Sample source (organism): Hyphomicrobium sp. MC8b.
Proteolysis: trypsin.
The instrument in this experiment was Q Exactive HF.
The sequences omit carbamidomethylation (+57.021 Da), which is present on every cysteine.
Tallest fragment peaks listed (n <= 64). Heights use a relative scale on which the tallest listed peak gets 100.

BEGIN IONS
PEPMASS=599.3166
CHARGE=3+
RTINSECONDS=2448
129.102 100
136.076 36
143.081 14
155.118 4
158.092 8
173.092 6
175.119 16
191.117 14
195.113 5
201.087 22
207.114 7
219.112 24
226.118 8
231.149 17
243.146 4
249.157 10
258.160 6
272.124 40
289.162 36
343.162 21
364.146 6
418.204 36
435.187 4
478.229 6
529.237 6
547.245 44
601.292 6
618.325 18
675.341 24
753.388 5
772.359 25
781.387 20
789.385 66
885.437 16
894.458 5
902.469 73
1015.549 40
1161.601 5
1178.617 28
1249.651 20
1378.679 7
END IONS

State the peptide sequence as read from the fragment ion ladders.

The precursor ion (m/z 599.3166, charge 3+) has a neutral mass of 1794.928 Da.

y ladder from the C-terminus, baseline water + proton = 19.018:
y1 175.119: +156.101 = R
y ion 289.162: +114.043 = perhaps N, or G + G
y ion 418.204: +129.042 = E
y ion 547.245: +129.041 = E
y ion 675.341: +128.096 = K
y ion 789.385: +114.044 = N
y ion 902.469: +113.084 = L/I
y ion 1015.549: +113.080 = L/I
y ion 1178.617: +163.068 = Y
y ion 1249.651: +71.034 = A
Delta (MH+ - last y): 546.28 = residues not identified by this step

Take a proton (1.007) as the start and read the b series from the N-terminus:
b ion 618.325: +617.318 = residues not identified by this step
b ion 781.387: +163.062 = Y

These steps get as far as <546.28>AYLLNKEE<114.043>R, leaving the gaps open. L stands for leucine or isoleucine, which have the same mass.

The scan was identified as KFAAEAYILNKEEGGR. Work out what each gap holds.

The gap of 546.28 is KFAAE, calculated 546.280.
The gap of 114.043 is GG, calculated 114.043.
Its calculated mass is 1794.926 Da, and the precursor gives 1794.928.

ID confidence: firm, 99%
Peak annotations: 136.08 imm(Y); 143.08 int AA; 158.09 y(1)-NH3; 173.09 int AE-CO; 175.12 y(1); 191.12 int FA-CO; 201.09 int AE; 219.11 int FA; 243.15 int NK; 258.16 b(2)-H2O; 272.12 int AAE; 289.16 y(3); 343.16 int AAEA; 418.20 y(4); 435.19 int AEAY; 529.24 y(5)-H2O; 547.25 y(5); 601.29 b(6)-NH3; 618.33 b(6); 675.34 y(6); 753.39 a(7); 772.36 y(7)-NH3; 781.39 b(7); 789.39 y(7); 885.44 y(8)-NH3; 902.47 y(8); 1015.55 y(9); 1178.62 y(10); 1249.65 y(11)